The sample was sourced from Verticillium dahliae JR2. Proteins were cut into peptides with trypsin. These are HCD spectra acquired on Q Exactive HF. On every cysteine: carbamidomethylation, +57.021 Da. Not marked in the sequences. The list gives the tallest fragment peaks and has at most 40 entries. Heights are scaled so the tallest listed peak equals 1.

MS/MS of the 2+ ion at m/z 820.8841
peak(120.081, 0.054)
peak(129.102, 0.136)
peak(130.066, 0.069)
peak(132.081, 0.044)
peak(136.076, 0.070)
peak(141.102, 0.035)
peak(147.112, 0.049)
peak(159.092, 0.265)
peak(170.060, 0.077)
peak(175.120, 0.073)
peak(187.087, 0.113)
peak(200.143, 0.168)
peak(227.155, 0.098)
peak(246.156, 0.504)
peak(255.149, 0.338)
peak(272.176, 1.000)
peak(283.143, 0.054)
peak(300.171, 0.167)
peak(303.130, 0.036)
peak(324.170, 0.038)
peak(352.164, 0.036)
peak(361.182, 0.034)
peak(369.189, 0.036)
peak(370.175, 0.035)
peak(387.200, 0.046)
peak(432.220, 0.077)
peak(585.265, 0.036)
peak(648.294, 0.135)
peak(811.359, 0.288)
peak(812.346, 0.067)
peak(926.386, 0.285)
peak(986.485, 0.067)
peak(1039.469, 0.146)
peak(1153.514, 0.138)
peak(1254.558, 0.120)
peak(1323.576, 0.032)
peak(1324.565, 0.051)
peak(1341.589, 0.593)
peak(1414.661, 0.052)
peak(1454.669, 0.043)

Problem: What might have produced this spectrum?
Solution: WISTNLDYSEADAR (0.99)

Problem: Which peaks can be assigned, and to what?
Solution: Imm-Y 136.076; Imm-W 159.092; y(1)+ 175.120; y(2)+ 246.156; a(2)+ 272.176; b(2)+ 300.171; internal STN 303.130; y(3)+ 361.182; b(3)-H2O+ 369.189; b(3)+ 387.200; y(4)+ 432.220; b(5)-NH3+ 585.265; y(6)+ 648.294; y(7)+ 811.359; y(8)+ 926.386; y(9)+ 1039.469; y(10)+ 1153.514; y(11)+ 1254.558; y(12)-H2O+ 1323.576; y(12)-NH3+ 1324.565; y(12)+ 1341.589; y(13)+ 1454.669

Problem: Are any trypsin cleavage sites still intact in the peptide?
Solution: None were missed.